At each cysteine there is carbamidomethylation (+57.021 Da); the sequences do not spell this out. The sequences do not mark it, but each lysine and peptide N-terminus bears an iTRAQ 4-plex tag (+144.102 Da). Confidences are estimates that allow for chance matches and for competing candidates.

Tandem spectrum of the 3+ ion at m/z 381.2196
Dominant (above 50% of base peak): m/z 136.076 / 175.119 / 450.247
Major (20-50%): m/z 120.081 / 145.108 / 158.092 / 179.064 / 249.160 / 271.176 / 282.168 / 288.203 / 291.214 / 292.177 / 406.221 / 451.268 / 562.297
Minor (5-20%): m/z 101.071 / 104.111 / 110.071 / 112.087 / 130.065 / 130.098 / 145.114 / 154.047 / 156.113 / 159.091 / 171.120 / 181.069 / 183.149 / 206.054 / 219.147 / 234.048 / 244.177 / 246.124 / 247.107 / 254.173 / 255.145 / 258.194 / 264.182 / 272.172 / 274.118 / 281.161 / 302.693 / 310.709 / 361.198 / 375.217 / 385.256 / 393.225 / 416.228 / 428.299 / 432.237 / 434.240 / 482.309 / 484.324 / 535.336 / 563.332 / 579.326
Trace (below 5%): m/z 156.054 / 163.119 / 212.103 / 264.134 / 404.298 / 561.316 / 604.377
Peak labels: y(1) +R 175.119 | y(2) +L 288.203 | y(3) +Y 451.268 | y(4) +Q 579.326 | y(6)++ +GL 375.217 | b(1) +F 292.177 | b(2) +T 393.225 | b(3) +G 450.247 | b(4) +L 563.332 | y(1)-NH3 158.092 | y(2)-NH3 271.176 | y(3)-NH3 434.240 | y(4)-H2O 561.316 | y(4)-NH3 562.297 | b(3)-H2O 432.237 | a(1) 264.182 | a(4) 535.336 | imm. Q 101.071 | imm. R-NH3 112.087 | imm. F 120.081 | imm. Y 136.076 | tag ion 145.108
Proposed peptides:
1. FTGLQYLR (prob. 0.99)
Mods: only the fixed ones
Calculated mass: 1140.6413 Da
Mass error: -3.8 ppm
Share of listed intensity explained: 57%
Backbone bonds with an ion: 7 of 7
Protein match: Lumican (Lum, P51885)
Protein positions: 228-235
Protein's organism: Mus musculus
Observed mass: 1140.637 Da
Residues whose order the peaks leave open: none

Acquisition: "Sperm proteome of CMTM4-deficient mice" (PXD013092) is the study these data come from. Derived from Mus musculus. Conditions of this sample: material: sperm; itraq mix: Cmtm4 knockout and wild type. The protease here was trypsin. Analysis was carried out on Q Exactive.